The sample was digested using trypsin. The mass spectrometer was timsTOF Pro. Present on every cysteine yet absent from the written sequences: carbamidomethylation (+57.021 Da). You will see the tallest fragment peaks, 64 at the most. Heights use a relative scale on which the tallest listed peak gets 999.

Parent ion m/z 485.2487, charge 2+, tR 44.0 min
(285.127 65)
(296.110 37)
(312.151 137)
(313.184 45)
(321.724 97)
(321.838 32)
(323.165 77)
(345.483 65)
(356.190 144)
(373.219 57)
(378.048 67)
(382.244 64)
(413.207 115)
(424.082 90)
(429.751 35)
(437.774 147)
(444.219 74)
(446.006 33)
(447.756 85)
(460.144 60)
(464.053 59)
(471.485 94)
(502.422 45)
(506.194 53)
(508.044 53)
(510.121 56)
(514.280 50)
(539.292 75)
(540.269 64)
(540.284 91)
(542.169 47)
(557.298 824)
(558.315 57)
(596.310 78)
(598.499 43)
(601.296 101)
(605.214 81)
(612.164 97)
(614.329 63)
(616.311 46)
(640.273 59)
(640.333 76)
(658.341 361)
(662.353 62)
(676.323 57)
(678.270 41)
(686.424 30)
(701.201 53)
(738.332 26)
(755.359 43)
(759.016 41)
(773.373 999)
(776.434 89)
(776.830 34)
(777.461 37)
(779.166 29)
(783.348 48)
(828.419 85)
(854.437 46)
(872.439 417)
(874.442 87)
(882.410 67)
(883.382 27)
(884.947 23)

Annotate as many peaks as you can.
y3 +PTR = 373.219 | y5 +PS = 557.298 | y6 +T = 658.341 | y7 +D = 773.373 | y8 +V = 872.439 | b3 +PVD = 312.151 | b4 +T = 413.207 | y3-NH3 = 356.190 | y5-H2O = 539.292 | y5-NH3 = 540.284 | y6-H2O = 640.333 | y7-H2O = 755.359 | y8-H2O = 854.437 | b7-H2O = 676.323

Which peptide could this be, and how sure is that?
PVDTPSPTR 99%

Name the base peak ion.
Identity of m/z 773.373: y7 - the last 7 residues (DTPSPTR), charge 1+.